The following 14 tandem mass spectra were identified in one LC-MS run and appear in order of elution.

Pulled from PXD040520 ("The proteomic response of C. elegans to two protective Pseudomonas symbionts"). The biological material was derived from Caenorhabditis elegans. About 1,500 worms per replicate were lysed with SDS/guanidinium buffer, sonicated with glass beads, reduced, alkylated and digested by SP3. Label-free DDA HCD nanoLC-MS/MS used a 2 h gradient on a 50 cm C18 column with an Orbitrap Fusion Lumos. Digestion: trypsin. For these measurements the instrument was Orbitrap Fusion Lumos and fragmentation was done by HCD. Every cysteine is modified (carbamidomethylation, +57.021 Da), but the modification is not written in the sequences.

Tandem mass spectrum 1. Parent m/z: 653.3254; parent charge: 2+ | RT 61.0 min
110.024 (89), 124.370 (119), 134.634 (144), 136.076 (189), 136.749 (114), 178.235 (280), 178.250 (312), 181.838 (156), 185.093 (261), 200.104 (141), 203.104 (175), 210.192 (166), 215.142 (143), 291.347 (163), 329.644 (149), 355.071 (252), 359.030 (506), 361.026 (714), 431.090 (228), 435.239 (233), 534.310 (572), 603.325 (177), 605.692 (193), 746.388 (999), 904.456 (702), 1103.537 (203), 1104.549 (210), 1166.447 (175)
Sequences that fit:
#1 TTAQGTPDVPYR, fairly high, 90%
Monoisotopic mass: 1304.6361 Da
Protein's organism: Caenorhabditis elegans
Measured neutral mass: 1304.636 Da
Peaks accounted for: 435.239 (y(3)+); 534.310 (y(4)+); 746.388 (y(6)+); 904.456 (y(8)+); 1103.537 (y(10)+); 203.104 (b(2)+); 185.093 (b(2)-H2O+); 200.104 (int(AQ)); 136.076 (immonium Y); 1104.549 (y(10)+ isotope)

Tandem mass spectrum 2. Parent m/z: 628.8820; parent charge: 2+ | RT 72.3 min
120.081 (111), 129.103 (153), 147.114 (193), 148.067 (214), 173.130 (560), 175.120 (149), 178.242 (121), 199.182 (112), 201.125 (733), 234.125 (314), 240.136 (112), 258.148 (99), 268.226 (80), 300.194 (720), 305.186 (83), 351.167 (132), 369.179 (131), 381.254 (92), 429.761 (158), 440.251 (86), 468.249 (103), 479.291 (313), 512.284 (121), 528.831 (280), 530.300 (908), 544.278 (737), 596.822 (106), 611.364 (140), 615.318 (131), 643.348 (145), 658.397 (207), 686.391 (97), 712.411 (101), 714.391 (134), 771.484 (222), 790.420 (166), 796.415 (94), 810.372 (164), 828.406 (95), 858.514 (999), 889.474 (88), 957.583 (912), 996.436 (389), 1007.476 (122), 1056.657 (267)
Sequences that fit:
#1 SLVVSLKPQSAK, high, 99%
Monoisotopic mass: 1255.7500 Da
Protein's organism: Caenorhabditis elegans
Measured neutral mass: 1255.749 Da
Peaks accounted for: 147.114 (y(1)+); 305.186 (y(3)+); 530.300 (y(5)+); 658.397 (y(6)+); 771.484 (y(7)+); 858.514 (y(8)+); 429.761 (y(8)++); 957.583 (y(9)+); 479.291 (y(9)++); 1056.657 (y(10)+); 528.831 (y(10)++); 201.125 (b(2)+); 300.194 (b(3)+); 129.103 (y(1)-H2O+); 512.284 (y(5)-H2O+); 381.254 (b(4)-H2O+); 173.130 (a(2)+)

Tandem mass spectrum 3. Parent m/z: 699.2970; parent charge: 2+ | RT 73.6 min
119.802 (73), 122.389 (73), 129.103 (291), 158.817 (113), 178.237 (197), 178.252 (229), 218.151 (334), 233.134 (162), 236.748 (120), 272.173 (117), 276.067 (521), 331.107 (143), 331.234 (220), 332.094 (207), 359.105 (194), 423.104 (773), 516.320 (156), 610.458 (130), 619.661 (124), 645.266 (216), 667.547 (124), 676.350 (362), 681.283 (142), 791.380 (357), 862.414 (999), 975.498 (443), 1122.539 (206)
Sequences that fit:
#1 DCM(ox)IADCGQLKA, high, 99%
Monoisotopic mass: 1396.5785 Da
Protein's organism: Caenorhabditis elegans
Measured neutral mass: 1396.579 Da
Peaks accounted for: 218.151 (y(2)+); 331.234 (y(3)+); 516.320 (y(5)+); 676.350 (y(6)+); 791.380 (y(7)+); 862.414 (y(8)+); 975.498 (y(9)+); 1122.539 (y(10)+); 276.067 (b(2)+); 423.104 (b(3)+); 359.105 (b(3)-CH4SO+)

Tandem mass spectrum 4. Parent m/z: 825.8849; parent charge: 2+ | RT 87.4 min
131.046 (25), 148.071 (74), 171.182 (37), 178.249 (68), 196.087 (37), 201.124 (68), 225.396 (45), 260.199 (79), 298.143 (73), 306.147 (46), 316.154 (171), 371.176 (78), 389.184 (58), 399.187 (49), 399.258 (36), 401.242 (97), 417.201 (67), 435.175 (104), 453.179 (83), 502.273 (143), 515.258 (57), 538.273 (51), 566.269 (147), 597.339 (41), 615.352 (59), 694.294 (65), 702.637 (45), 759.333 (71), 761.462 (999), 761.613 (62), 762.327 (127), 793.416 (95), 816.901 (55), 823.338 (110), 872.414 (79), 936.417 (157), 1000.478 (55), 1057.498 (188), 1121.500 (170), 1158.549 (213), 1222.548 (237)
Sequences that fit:
#1 LSDITGQLEDM(ox)QER, high, 99%
Monoisotopic mass: 1649.7567 Da
Protein's organism: Caenorhabditis elegans
Measured neutral mass: 1649.755 Da
Peaks accounted for: 694.294 (y(5)+); 823.338 (y(6)+); 936.417 (y(7)+); 1121.500 (y(9)+); 1222.548 (y(10)+); 201.124 (b(2)+); 316.154 (b(3)+); 759.333 (y(6)-CH4SO+); 872.414 (y(7)-CH4SO+); 1000.478 (y(8)-CH4SO+); 1057.498 (y(9)-CH4SO+); 1158.549 (y(10)-CH4SO+); 298.143 (b(3)-H2O+); 417.201 (int(SDIT))

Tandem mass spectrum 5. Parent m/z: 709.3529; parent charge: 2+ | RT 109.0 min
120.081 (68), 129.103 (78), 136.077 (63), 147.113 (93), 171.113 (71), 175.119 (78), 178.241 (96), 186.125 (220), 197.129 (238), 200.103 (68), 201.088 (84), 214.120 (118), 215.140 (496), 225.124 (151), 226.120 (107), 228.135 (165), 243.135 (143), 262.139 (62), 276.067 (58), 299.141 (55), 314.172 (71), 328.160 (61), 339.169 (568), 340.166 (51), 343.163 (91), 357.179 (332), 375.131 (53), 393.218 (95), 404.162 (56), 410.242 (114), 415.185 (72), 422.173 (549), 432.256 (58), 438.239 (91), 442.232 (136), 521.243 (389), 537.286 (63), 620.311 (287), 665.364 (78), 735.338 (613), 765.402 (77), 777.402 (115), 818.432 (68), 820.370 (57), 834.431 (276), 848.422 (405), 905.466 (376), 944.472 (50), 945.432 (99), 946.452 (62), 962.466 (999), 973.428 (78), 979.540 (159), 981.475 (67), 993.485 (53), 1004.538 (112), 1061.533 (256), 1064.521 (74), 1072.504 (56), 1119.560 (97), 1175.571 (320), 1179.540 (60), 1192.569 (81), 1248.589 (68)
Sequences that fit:
#1 ELNVNIDVVCDK, high, 99%
Monoisotopic mass: 1416.6919 Da
Protein's organism: Caenorhabditis elegans
Measured neutral mass: 1416.691 Da
Peaks accounted for: 147.113 (y(1)+); 262.139 (y(2)+); 422.173 (y(3)+); 521.243 (y(4)+); 620.311 (y(5)+); 735.338 (y(6)+); 848.422 (y(7)+); 962.466 (y(8)+); 1061.533 (y(9)+); 1175.571 (y(10)+); 243.135 (b(2)+); 357.179 (b(3)+); 129.103 (y(1)-H2O+); 404.162 (y(3)-H2O+); 945.432 (y(8)-NH3+); 225.124 (b(2)-H2O+); 339.169 (b(3)-H2O+); 438.239 (b(4)-H2O+); 665.364 (b(6)-H2O+); 215.140 (a(2)+); 186.125 (int(NV-CO)); 214.120 (int(NV)); 228.135 (int(LN)); 276.067 (int(CD)); 314.172 (int(DVV)); 343.163 (int(NID)); 442.232 (int(VNID))

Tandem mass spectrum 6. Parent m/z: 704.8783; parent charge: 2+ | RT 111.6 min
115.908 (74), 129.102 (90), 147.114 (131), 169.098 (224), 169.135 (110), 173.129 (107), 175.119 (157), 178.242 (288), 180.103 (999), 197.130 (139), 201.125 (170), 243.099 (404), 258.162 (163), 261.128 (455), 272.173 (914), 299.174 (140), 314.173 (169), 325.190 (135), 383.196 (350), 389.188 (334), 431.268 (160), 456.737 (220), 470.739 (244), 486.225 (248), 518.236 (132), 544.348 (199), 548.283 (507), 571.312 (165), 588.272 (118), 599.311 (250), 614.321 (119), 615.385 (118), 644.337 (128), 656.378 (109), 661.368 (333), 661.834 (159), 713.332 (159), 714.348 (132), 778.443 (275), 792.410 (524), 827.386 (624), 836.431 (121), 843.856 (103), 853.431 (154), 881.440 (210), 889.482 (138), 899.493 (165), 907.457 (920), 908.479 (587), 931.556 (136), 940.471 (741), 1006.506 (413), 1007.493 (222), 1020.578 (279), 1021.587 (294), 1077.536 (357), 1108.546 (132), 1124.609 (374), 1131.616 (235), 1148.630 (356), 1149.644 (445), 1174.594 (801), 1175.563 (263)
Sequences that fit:
#1 LM(ox)QIEYALNAVK, fairly high, 90%
Monoisotopic mass: 1407.7432 Da
Protein's organism: Caenorhabditis elegans
Measured neutral mass: 1407.742 Da
Peaks accounted for: 147.114 (y(1)+); 431.268 (y(4)+); 544.348 (y(5)+); 615.385 (y(6)+); 778.443 (y(7)+); 1020.578 (y(9)+); 1148.630 (y(10)+); 261.128 (b(2)+); 389.188 (b(3)+); 129.102 (y(1)-H2O+); 889.482 (y(8)-H2O+); 1131.616 (y(10)-NH3+); 197.130 (b(2)-CH4SO+); 325.190 (b(3)-CH4SO+); 1021.587 (y(9)+ isotope)

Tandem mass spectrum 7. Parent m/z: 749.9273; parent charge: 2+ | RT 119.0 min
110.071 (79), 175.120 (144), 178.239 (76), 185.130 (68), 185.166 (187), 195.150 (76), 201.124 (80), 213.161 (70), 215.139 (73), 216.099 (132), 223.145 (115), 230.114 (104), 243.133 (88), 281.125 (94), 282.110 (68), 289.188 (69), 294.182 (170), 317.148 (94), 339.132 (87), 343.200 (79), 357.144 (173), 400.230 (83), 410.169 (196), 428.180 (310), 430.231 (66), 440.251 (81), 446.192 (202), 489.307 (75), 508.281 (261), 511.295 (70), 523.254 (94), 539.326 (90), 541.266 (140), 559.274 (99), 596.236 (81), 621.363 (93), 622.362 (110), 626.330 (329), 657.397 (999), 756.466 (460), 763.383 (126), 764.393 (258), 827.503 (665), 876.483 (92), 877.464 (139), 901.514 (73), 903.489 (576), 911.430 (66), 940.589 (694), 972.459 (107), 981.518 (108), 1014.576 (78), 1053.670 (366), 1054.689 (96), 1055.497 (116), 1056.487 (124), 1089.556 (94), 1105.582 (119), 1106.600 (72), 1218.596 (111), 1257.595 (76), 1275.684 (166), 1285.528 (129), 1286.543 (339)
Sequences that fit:
#1 ESTGAILAVPASLAAK, fairly high, 90%
Monoisotopic mass: 1497.8403 Da
Protein's organism: Caenorhabditis elegans
Measured neutral mass: 1497.840 Da
Peaks accounted for: 289.188 (y(3)+); 489.307 (y(5)+); 657.397 (y(7)+); 756.466 (y(8)+); 827.503 (y(9)+); 940.589 (y(10)+); 1053.670 (y(11)+); 446.192 (b(5)+); 559.274 (b(6)+); 201.124 (y(2)-NH3+); 357.144 (b(4)-H2O+); 428.180 (b(5)-H2O+); 541.266 (b(6)-H2O+); 185.130 (int(AI)); 230.114 (int(TGA)); 317.148 (int(STGA)); 343.200 (int(TGAI)); 440.251 (int(PASLA))

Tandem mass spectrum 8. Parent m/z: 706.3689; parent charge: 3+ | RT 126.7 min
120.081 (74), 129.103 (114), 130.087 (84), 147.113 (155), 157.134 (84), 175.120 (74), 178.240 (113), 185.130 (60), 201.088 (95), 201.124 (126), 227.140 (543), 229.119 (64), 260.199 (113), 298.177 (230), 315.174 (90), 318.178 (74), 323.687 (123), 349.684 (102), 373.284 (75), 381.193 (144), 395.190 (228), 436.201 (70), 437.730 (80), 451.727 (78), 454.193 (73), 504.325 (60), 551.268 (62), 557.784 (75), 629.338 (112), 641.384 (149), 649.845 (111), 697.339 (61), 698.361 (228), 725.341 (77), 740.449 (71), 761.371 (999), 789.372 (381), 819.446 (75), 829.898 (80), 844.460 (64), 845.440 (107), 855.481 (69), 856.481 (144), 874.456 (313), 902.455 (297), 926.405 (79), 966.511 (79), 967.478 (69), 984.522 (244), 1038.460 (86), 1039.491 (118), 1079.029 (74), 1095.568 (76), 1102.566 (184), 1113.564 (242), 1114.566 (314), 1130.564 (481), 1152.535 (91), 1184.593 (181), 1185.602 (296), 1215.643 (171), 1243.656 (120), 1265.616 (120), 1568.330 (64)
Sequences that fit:
#1 RLTSGNCIIDILPEVDSSK, high, 99%
Monoisotopic mass: 2116.0834 Da
Protein's organism: Caenorhabditis elegans
Measured neutral mass: 2116.085 Da
Peaks accounted for: 147.113 (y(1)+); 436.201 (y(4)+); 761.371 (y(7)+); 381.193 (y(7)++); 874.456 (y(8)+); 437.730 (y(8)++); 1102.566 (y(10)+); 1215.643 (y(11)+); 629.338 (b(6)+); 315.174 (b(6)++); 789.372 (b(7)+); 395.190 (b(7)++); 902.455 (b(8)+); 451.727 (b(8)++); 1130.564 (b(10)+); 1243.656 (b(11)+); 129.103 (y(1)-H2O+); 130.087 (y(1)-NH3+); 201.124 (int(ID-CO)); 229.119 (int(ID))

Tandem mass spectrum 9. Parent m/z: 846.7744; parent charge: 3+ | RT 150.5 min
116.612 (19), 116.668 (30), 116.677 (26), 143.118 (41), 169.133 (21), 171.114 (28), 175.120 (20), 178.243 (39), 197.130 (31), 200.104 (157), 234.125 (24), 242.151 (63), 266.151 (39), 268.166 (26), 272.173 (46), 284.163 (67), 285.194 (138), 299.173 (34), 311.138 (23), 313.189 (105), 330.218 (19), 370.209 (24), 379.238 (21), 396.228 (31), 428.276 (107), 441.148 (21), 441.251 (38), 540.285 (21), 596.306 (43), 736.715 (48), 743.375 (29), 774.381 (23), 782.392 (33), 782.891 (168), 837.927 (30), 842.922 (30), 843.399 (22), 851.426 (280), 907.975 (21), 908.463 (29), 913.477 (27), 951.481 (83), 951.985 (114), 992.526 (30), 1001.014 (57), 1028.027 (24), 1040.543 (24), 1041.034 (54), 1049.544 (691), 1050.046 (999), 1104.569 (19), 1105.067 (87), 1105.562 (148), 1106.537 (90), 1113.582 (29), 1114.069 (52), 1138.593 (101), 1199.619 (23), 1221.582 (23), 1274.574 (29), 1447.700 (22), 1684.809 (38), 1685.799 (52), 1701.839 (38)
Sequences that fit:
#1 AAGLQPVSIPGNLVDEFWTDRPR, high, 99%
Monoisotopic mass: 2537.3027 Da
Protein's organism: Caenorhabditis elegans
Measured neutral mass: 2537.301 Da
Peaks accounted for: 175.120 (y(1)+); 272.173 (y(2)+); 428.276 (y(3)+); 1106.537 (y(8)+); 1221.582 (y(9)+); 774.381 (y(12)++); 1701.839 (y(14)+); 851.426 (y(14)++); 907.975 (y(15)++); 951.481 (y(16)++); 1001.014 (y(17)++); 1049.544 (y(18)++); 1113.582 (y(19)++); 200.104 (b(3)+); 313.189 (b(4)+); 441.251 (b(5)+); 1684.809 (y(14)-NH3+); 842.922 (y(14)-NH3++); 1040.543 (y(18)-H2O++); 1041.034 (y(18)-NH3++); 1104.569 (y(19)-H2O++); 1105.067 (y(19)-NH3++); 285.194 (a(4)+); 143.118 (int(GL-CO)); 169.133 (int(PV-CO)); 171.114 (int(GL)); 197.130 (int(PV)); 242.151 (int(LQ)); 266.151 (int(PVS-H2O)); 268.166 (int(IPG)); 284.163 (int(PVS)); 299.173 (int(GLQ)); 370.209 (int(AGLQ)); 396.228 (int(GLQP)); 596.306 (int(PGNLVD)); 951.985 (y(16)++ isotope); 1050.046 (y(18)++ isotope); 1105.562 (y(19)-NH3++ isotope); 1685.799 (y(14)-NH3+ isotope)

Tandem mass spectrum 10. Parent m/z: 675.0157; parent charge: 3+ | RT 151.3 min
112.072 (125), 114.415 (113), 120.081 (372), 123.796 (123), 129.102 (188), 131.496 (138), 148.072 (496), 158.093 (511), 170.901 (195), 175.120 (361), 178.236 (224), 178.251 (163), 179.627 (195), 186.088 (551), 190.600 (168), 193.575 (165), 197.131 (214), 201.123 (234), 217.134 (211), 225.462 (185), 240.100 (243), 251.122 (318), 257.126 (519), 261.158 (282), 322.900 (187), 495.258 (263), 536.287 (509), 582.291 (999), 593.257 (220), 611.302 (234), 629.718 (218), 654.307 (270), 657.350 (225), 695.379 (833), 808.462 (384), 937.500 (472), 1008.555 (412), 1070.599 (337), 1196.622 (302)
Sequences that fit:
#1 NAALTVEQSTAELISSFNK, high, 99%
Monoisotopic mass: 2022.0269 Da
Protein's organism: Caenorhabditis elegans
Measured neutral mass: 2022.025 Da
Peaks accounted for: 261.158 (y(2)+); 495.258 (y(4)+); 582.291 (y(5)+); 695.379 (y(6)+); 808.462 (y(7)+); 937.500 (y(8)+); 1008.555 (y(9)+); 1196.622 (y(11)+); 186.088 (b(2)+); 257.126 (b(3)+); 129.102 (y(1)-H2O+); 240.100 (b(3)-NH3+); 158.093 (a(2)+); 201.123 (int(TV)); 120.081 (immonium F)

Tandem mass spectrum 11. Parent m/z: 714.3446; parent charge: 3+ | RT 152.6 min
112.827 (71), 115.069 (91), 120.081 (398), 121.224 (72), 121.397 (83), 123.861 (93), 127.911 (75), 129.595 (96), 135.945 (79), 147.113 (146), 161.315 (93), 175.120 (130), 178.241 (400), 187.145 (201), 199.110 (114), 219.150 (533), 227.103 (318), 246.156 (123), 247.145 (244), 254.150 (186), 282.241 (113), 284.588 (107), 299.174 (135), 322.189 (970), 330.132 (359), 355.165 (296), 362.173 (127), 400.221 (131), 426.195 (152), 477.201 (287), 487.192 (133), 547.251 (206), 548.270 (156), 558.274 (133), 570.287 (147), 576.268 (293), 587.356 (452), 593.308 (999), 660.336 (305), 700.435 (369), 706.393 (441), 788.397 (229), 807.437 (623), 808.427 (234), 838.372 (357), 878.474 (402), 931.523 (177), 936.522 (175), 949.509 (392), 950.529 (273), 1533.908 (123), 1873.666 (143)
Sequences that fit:
#1 FVDDVFDPEQAATIGVDFR, high, 99%
Monoisotopic mass: 2140.0113 Da
Protein's organism: Caenorhabditis elegans
Measured neutral mass: 2140.012 Da
Peaks accounted for: 175.120 (y(1)+); 322.189 (y(2)+); 593.308 (y(5)+); 706.393 (y(6)+); 807.437 (y(7)+); 878.474 (y(8)+); 949.509 (y(9)+); 247.145 (b(2)+); 362.173 (b(3)+); 477.201 (b(4)+); 576.268 (b(5)+); 838.372 (b(7)+); 219.150 (a(2)+); 548.270 (a(5)+); 199.110 (int(PE-CO)); 227.103 (int(PE)); 330.132 (int(VDD)); 355.165 (int(PEQ)); 120.081 (immonium F)

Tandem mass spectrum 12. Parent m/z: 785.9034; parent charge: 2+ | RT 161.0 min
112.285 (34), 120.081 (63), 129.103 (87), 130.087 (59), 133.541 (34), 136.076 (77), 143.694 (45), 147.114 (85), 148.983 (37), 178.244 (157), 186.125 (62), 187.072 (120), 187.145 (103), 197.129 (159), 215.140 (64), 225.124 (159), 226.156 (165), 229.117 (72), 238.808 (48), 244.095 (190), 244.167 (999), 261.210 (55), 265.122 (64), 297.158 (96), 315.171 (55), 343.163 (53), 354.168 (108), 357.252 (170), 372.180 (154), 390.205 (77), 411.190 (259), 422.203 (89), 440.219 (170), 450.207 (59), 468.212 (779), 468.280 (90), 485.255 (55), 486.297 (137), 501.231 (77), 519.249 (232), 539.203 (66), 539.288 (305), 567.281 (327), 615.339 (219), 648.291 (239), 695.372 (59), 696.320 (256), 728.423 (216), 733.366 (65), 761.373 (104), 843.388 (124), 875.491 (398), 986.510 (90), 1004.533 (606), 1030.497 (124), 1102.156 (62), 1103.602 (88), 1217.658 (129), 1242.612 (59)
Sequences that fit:
#1 (pyro)-QLEGGVEFIEEIPK, high, 99%
Monoisotopic mass: 1569.7926 Da
Protein's organism: Caenorhabditis elegans
Measured neutral mass: 1569.792 Da
Peaks accounted for: 147.114 (y(1)+); 244.167 (y(2)+); 357.252 (y(3)+); 486.297 (y(4)+); 615.339 (y(5)+); 728.423 (y(6)+); 875.491 (y(7)+); 1004.533 (y(8)+); 1103.602 (y(9)+); 1217.658 (y(11)+); 225.124 (b(2)+); 354.168 (b(3)+); 411.190 (b(4)+); 468.212 (b(5)+); 567.281 (b(6)+); 696.320 (b(7)+); 843.388 (b(8)+); 129.103 (y(1)-H2O+); 130.087 (y(1)-NH3+); 226.156 (y(2)-H2O+); 468.280 (y(4)-H2O+); 197.129 (a(2)+); 440.219 (a(5)+); 539.288 (a(6)+); 187.072 (int(EG)); 229.117 (int(VE)); 244.095 (int(EGG)); 343.163 (int(EGGV)); 372.180 (int(IEE)); 390.205 (int(EFI)); 519.249 (int(EFIE)); 120.081 (immonium F)

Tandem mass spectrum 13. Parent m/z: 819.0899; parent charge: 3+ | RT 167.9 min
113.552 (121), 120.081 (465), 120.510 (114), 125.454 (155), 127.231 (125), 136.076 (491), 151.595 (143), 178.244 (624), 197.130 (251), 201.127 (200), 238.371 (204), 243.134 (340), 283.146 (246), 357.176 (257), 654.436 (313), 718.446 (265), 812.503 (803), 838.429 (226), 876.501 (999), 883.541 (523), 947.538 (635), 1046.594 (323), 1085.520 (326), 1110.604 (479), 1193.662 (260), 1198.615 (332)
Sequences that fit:
#1 LENINTAVDDIFYAGTGM(ox)LLLR, fairly high, 90%
Monoisotopic mass: 2454.2465 Da
Protein's organism: Caenorhabditis elegans
Measured neutral mass: 2454.248 Da
Peaks accounted for: 876.501 (y(8)+); 947.538 (y(9)+); 1110.604 (y(10)+); 243.134 (b(2)+); 357.176 (b(3)+); 1085.520 (b(10)+); 1198.615 (b(11)+); 654.436 (y(6)-CH4SO+); 812.503 (y(8)-CH4SO+); 883.541 (y(9)-CH4SO+); 838.429 (b(8)-NH3+); 120.081 (immonium F); 136.076 (immonium Y)

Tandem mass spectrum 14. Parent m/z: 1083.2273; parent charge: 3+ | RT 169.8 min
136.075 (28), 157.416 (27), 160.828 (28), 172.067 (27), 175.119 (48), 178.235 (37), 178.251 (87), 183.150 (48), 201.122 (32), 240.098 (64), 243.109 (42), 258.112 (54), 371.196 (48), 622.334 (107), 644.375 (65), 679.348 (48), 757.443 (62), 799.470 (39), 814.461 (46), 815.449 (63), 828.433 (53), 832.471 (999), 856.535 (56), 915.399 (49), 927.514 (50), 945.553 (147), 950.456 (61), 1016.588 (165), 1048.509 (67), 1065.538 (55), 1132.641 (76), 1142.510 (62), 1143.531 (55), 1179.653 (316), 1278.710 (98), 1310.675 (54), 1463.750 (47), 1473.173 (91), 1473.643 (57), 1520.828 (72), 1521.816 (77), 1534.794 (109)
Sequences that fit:
#1 EQLSASVLVAGWDEELGGQVYAIPIGGFVSR, fairly high, 90%
Monoisotopic mass: 3246.6561 Da
Protein's organism: Caenorhabditis elegans
Measured neutral mass: 3246.660 Da
Peaks accounted for: 175.119 (y(1)+); 622.334 (y(6)+); 832.471 (y(8)+); 945.553 (y(9)+); 1016.588 (y(10)+); 1179.653 (y(11)+); 1278.710 (y(12)+); 1520.828 (y(15)+); 258.112 (b(2)+); 371.196 (b(3)+); 927.514 (b(9)+); 814.461 (y(8)-H2O+); 815.449 (y(8)-NH3+); 240.098 (b(2)-H2O+); 201.122 (int(LS)); 243.109 (int(GGQ)); 136.075 (immonium Y)